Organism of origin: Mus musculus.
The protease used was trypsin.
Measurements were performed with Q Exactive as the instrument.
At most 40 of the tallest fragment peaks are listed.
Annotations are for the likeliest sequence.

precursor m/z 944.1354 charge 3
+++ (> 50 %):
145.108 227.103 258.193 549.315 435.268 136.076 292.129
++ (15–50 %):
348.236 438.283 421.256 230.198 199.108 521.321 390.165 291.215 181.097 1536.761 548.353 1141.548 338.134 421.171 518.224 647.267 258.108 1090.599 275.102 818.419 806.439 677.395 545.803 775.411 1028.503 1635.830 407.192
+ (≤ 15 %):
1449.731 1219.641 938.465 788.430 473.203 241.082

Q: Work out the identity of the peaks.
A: 291.215 is y1 +K(itraq4), 348.236 is y2 +G, 435.268 is y3 +S, 548.353 is y4 +I, 677.395 is y5 +E, 806.439 is y6 +E, 1090.599 is y8 +QR, 545.803 is y8++, 1219.641 is y9 +E, 1449.731 is y11 +TE, 1536.761 is y12 +S, 1635.830 is y13 +V, 818.419 is y13++, 1028.503 is y16++ +YQE, 1141.548 is y18++ +PE, 258.193 is b1 +(itraq4)-L, 421.256 is b2 +Y, 549.315 is b3 +Q, 775.411 is b5 +PE, 788.430 is y6-H2O, 230.198 is a1, 521.321 is a3, 199.108 is int PE-CO, 227.103 is int PE, 258.108 is int QE, 292.129 is int YQ, 390.165 is int PEY, 421.171 is int EYQ, 518.224 is int YQPE, 647.267 is int PEYQE, 136.076 is imm Y, 145.108 is intact tag

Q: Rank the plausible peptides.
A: (itraq4)-LYQPEYQEVSTEEQREEISGK(itraq4) (99%)

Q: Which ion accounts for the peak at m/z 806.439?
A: It is y6 at m/z 806.439: the last 6 residues (EEISGK), charge 1+.

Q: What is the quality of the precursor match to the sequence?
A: We calculate m/z 944.1377, so the error is -2.4 ppm.

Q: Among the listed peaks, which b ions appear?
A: b1, b2, b3 and b5.